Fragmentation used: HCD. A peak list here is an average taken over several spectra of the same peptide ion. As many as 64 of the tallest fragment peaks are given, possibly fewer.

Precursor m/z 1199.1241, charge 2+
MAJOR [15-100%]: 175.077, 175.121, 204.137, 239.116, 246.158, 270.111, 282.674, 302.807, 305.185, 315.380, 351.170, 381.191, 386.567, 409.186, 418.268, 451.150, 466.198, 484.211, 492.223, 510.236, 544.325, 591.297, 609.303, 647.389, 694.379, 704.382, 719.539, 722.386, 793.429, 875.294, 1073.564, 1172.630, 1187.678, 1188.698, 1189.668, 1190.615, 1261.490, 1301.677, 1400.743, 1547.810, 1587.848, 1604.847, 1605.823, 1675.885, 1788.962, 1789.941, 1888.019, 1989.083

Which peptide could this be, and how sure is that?
N(+0.98)GVHTVLAGFVEVGETLEQAVAR (prob. 0.99)

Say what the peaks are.
175.121 y1; 246.158 y2; 544.325 y5; 1073.564 y10; 1172.630 y11; 1301.677 y12; 1400.743 y13; 1547.810 y14; 1604.847 y15; 1675.885 y16; 1788.962 y17; 1888.019 y18; 1989.083 y19; 409.186 b4; 510.236 b5; 609.303 b6; 722.386 b7; 793.429 b8; 492.223 b5-H2O; 591.297 b6-H2O; 704.382 b7-H2O; 381.191 a4; 1190.615 parent-NH3++; 239.116 HT internal; 1789.941 y17 iso1

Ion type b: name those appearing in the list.
b4, b5, b6, b7 and b8.

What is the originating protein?
NAD-capped RNA hydrolase NudC (nudC, P32664), residues 151 to 173.

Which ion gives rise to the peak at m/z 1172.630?
The identity of the m/z 1172.630 peak is y11: the last 11 residues (VGETLEQAVAR), charge 1+.

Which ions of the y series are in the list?
y1, y2, y5, y10, y11, y12, y13, y14, y15, y16, y17, y18 and y19.